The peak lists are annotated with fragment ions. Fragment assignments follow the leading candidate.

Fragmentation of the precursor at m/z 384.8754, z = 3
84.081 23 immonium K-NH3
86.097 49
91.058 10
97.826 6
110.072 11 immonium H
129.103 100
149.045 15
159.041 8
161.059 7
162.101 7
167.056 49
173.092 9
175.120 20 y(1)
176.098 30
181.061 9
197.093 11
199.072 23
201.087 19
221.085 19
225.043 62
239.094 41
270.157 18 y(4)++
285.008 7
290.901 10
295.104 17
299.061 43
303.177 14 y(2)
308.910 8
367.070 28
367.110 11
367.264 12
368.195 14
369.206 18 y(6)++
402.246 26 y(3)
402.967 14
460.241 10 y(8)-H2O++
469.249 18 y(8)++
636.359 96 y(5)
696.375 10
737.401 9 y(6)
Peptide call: SKAETPHVQR [99%]
Mods: none | Calculated monoisotopic mass: 1151.6047 Da | Mass error: -0.3 ppm | Share of listed intensity explained: 29% | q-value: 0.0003 | Precursor neutral mass: 1151.604 Da

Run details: The sample was taken from Pseudomonas aeruginosa BWHPSA046. Conditions of this sample: strain: PAO1; material: total cell lysate; extract: streptavidin enrichment of desthiobiotin-clicked proteins. Digestion was done with trypsin. The measurements were made on Q Exactive Plus. The peak lists were processed by MaxQuant, which moves fragments of known charge to their 1+ m/z.